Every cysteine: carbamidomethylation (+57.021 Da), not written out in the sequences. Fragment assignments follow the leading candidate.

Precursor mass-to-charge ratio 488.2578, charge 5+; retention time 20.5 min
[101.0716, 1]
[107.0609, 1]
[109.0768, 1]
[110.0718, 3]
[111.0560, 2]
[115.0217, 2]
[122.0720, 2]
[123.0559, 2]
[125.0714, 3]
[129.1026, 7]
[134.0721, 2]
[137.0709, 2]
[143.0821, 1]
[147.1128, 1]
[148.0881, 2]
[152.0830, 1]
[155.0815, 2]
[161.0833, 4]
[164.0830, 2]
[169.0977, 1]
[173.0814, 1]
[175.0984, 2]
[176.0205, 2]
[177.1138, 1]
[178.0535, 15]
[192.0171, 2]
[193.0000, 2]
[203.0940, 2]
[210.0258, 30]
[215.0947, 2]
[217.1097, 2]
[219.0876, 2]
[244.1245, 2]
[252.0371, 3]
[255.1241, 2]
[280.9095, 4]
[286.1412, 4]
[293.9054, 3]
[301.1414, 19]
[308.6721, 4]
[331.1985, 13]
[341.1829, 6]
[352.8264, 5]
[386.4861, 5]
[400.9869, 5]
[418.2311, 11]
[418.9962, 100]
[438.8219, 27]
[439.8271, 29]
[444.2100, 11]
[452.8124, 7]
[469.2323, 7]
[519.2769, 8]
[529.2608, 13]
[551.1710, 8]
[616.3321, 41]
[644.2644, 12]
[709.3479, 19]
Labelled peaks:
mz,ion
147.1128,y1 +K
331.1985,y3 +PS
418.2311,y4 +S
519.2769,y5 +T
616.3321,y6 +P
308.6721,y6++
444.2100,b4
129.1026,y1-H2O
101.0716,Q immonium
Peptide: DKEAPEKPAATKQEAVQPTSPSK (strong, 90%)
Formula: C104H173N29O38
Backbone bonds with an ion: 6 of 22
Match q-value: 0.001
From protein: Pyruvate kinase (CHLRE_05g234700v5, A0A2K3DST4)
Location: 45-67
Species: Chlamydomonas reinhardtii
Residues the ladder does not order: D1-A4, P5-Q17, P21-S22

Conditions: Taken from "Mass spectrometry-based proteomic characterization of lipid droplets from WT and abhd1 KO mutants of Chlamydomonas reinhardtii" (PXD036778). Source organism: Chlamydomonas reinhardtii. The sample: material: isolated lipid droplets; treatment: nitrogen starvation; genotype: abhd1-1 knockout. Digestion: trypsin. Instrument used: Q Exactive HF.